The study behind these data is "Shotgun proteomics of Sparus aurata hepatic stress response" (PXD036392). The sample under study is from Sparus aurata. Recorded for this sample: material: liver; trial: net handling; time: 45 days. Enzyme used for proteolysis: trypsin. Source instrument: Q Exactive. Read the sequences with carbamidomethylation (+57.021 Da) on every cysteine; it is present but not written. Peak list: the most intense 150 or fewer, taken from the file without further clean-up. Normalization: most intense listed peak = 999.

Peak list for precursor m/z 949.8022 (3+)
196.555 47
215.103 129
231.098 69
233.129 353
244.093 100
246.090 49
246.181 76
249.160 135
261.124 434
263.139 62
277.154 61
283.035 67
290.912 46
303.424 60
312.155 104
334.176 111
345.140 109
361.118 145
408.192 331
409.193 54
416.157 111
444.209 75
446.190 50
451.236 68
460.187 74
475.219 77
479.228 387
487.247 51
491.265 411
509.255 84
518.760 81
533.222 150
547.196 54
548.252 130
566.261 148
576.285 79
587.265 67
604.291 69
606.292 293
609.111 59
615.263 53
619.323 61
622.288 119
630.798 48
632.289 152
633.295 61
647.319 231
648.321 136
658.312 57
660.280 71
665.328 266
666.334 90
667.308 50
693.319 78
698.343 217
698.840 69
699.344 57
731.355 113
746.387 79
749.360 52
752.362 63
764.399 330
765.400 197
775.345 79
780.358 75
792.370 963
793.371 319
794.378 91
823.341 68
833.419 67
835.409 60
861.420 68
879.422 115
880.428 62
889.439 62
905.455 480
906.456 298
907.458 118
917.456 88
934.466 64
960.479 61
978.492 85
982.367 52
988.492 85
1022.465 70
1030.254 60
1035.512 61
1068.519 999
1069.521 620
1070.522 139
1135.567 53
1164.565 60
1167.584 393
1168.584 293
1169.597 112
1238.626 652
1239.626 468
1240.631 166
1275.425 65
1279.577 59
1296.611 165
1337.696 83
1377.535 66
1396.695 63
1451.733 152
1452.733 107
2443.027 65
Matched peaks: 246.181 y2+, 491.265 y4+, 606.292 y5+, 792.370 y6+, 905.455 y7+, 1068.519 y8+, 1167.584 y9+, 1238.626 y10+, 1337.696 y11+, 1451.733 y12+, 215.103 b2+, 312.155 b3+, 475.219 b4+, 622.288 b5+, 693.319 b6+, 780.358 b7+, 879.422 b8+, 978.492 b9+, 775.345 y6-NH3+, 861.420 b8-H2O+, 960.479 b9-H2O+, 665.328 a6+, 752.362 a7+, 231.098 int. TE, 233.129 int. PY-CO, 244.093 int. EN, 246.090 int. NM, 249.160 int. YI-CO, 261.124 int. PY, 263.139 int. VY, 277.154 int. YI, 334.176 int. AVY, 345.140 int. TEN, 361.118 int. DNM, 408.192 int. PYF, 416.157 int. WDN, 444.209 int. TENV, 446.190 int. TTEN, 460.187 int. DNMV, 479.228 int. PYFA, 547.196 int. WDNM, 566.261 int. PYFAS, 409.193 int. PYF isotope, 666.334 a6+ isotope, 793.371 y6+ isotope, 794.378 y6+ 2nd isotope, 880.428 b8+ isotope, 906.456 y7+ isotope, 907.458 y7+ 2nd isotope, 1069.521 y8+ isotope, 1070.522 y8+ 2nd isotope, 1168.584 y9+ isotope, 1169.597 y9+ 2nd isotope, 1239.626 y10+ isotope, 1240.631 y10+ 2nd isotope, 1452.733 y12+ isotope
Best candidate: DVPYFASVVSTTENVAVYIWDNMVK, probability 99%
Theoretical neutral mass: 2846.3837 Da; Precursor error: +0.4 ppm; Cleavages seen: 18 of 24; Taxon: Sparus aurata